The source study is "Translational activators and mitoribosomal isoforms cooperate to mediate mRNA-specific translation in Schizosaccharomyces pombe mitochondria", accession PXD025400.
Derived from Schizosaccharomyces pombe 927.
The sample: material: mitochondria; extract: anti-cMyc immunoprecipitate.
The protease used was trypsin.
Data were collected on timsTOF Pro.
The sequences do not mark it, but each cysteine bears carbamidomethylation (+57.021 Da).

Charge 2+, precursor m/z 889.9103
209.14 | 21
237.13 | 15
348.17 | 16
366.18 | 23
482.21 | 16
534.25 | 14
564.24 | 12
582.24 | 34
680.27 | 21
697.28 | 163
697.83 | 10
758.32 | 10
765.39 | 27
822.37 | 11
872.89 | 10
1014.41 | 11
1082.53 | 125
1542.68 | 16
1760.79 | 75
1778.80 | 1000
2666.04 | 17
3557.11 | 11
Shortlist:
- HVEDTDPGYSFENLR: probable
Modified residues: none; Chemical formula: C77H111N21O28; Precursor mass error: +8.6 ppm; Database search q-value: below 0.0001; Protein match: Cytochrome c oxidase subunit 13, mitochondrial (cox13, O74471); Residues: 89-103; Species: Schizosaccharomyces pombe; Residues the ladder does not order: H1-V2, D4-T5, P7-Y9, S10-R15
Peak assignments: precursor 1778.80, b6 697.28, y9 1082.53, b5 582.24, y6 765.39, b3 366.18, a2 209.14, b12-H2O(2+) 680.27, y13 1542.68, b3-H2O 348.17, b2 237.13, b5-H2O 564.24, b9 1014.41